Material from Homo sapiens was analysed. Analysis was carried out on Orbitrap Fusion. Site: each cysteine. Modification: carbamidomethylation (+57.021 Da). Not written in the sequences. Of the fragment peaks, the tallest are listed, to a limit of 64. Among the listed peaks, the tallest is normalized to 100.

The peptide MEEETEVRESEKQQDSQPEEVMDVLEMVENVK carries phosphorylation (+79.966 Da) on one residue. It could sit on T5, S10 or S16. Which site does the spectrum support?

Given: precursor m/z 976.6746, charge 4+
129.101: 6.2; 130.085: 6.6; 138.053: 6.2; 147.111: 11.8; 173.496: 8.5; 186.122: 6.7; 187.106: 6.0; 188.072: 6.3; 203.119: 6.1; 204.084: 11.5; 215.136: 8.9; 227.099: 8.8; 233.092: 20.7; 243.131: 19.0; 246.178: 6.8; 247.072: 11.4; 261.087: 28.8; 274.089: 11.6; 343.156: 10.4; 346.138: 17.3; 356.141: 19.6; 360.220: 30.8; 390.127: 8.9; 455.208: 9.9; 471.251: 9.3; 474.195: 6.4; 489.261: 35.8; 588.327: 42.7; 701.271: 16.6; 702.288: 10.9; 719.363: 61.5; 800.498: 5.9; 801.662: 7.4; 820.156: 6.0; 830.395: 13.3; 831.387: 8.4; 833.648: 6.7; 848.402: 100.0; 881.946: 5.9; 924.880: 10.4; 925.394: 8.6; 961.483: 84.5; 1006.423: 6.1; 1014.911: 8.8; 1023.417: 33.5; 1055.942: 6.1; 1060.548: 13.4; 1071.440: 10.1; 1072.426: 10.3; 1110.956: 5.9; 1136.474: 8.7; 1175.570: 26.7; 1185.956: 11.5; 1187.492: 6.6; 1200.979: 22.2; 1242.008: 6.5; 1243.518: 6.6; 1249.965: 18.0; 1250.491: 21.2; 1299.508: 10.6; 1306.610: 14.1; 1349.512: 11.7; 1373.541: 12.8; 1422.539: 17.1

Looking at b15²⁺ at 924.880 and b11 at 1349.512, the match is with S16, not with S10. For b15²⁺ at 924.880 and b11 at 1349.512, S16 gives a match and placement on T5 gives none. The modification is located at S16, i.e. MEEETEVRESEKQQDS(+79.97)QPEEVMDVLEMVENVK.

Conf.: 85%
Runners-up: MEEETEVRES(+79.97)EKQQDSQPEEVMDVLEMVENVK, probability 5%
Ion assignments for the leading candidate: 147.111 -> y1, 246.178 -> y2, 360.220 -> y3, 489.261 -> y4, 588.327 -> y5, 719.363 -> y6, 848.402 -> y7, 961.483 -> y8, 1060.548 -> y9, 1175.570 -> y10, 1306.610 -> y11, 261.087 -> b2, 390.127 -> b3, 1349.512 -> b11, 924.880 -> b15²⁺, 1072.426 -> b17²⁺, 1249.965 -> b20²⁺, 833.648 -> b20³⁺, 1299.508 -> b21²⁺, 1422.539 -> b23²⁺, 129.101 -> y1-H2O, 130.085 -> y1-NH3, 471.251 -> y4-H2O, 830.395 -> y7-H2O, 831.387 -> y7-NH3, 1023.417 -> b17-H3PO4²⁺, 1136.474 -> b19-H3PO4²⁺, 1200.979 -> b20-H3PO4²⁺, 1250.491 -> b21-H3PO4²⁺, 1373.541 -> b23-H3PO4²⁺, 233.092 -> a2, 215.136 -> int LE-CO, 227.099 -> int PE, 243.131 -> int LE, 247.072 -> int MD, 343.156 -> int VEN, 346.138 -> int VMD, 356.141 -> int PEE, 455.208 -> int PEEV, 474.195 -> int MVEN, 701.271 -> int PEEVMD, 925.394 -> b15²⁺ 13C